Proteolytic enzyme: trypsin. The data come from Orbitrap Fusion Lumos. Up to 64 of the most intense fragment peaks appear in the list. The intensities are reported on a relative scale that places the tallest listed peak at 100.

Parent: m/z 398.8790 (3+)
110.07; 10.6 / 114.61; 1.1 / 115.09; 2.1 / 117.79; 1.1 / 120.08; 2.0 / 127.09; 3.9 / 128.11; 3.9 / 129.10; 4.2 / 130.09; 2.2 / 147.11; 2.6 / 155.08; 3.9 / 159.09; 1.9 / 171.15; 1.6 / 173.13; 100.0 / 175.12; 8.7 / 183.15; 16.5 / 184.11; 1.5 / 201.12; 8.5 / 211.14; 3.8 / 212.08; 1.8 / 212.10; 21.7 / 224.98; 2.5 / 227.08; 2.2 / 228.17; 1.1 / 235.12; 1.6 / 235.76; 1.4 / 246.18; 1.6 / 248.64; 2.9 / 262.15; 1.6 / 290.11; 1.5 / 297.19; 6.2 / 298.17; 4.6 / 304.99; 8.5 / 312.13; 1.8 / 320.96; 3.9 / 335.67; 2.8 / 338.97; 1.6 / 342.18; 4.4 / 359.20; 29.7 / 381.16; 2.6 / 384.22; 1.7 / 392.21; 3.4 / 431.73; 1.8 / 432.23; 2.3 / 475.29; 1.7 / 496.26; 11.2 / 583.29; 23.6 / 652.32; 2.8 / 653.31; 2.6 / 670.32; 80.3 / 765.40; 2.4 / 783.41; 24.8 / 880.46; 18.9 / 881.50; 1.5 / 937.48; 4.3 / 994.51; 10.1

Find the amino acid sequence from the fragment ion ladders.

Since the precursor at m/z 398.8790 has charge 3+, its neutral mass is 1193.615 Da.

Series: y; read from: C-terminus; start: water plus a proton (19.018):
y1 175.12: +156.10 = R
y2 262.15: +87.03 = S
y3 359.20: +97.05 = P
y4 496.26: +137.06 = H
y5 583.29: +87.03 = S
y6 670.32: +87.03 = S
y7 783.41: +113.09 = L/I
y8 880.46: +97.05 = P
y9 937.48: +57.02 = G
y10 994.51: +57.03 = G
Last y -> MH+ (whole peptide): 200.11 = a gap, perhaps L/I + S, or T + V

What the steps support is {200.11}GGPLSSHPSR; they leave the rest open. L stands for leucine or isoleucine, which have the same mass.

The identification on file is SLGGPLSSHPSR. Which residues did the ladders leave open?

SL accounts for the 200.11 gap (calc. 200.116).
The whole peptide comes to 1193.615 Da, against 1193.615 measured.

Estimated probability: 99%
Annotated peaks: y1 at 175.12 | y2 at 262.15 | y3 at 359.20 | y4 at 496.26 | y4++ at 248.64 | y5 at 583.29 | y6 at 670.32 | y6++ at 335.67 | y7 at 783.41 | y7++ at 392.21 | y8 at 880.46 | y9 at 937.48 | y10 at 994.51 | b2 at 201.12 | y3-NH3 at 342.18 | y6-H2O at 652.32 | y7-H2O at 765.40 | y8-H2O++ at 431.73 | y8-NH3++ at 432.23 | a2 at 173.13 | int(GP-CO) at 127.09 | int(GP) at 155.08 | int(PL-CO) at 183.15 | int(PL) at 211.14 | int(GGP) at 212.10 | int(HP) at 235.12 | int(SSH) at 312.13 | Imm-H at 110.07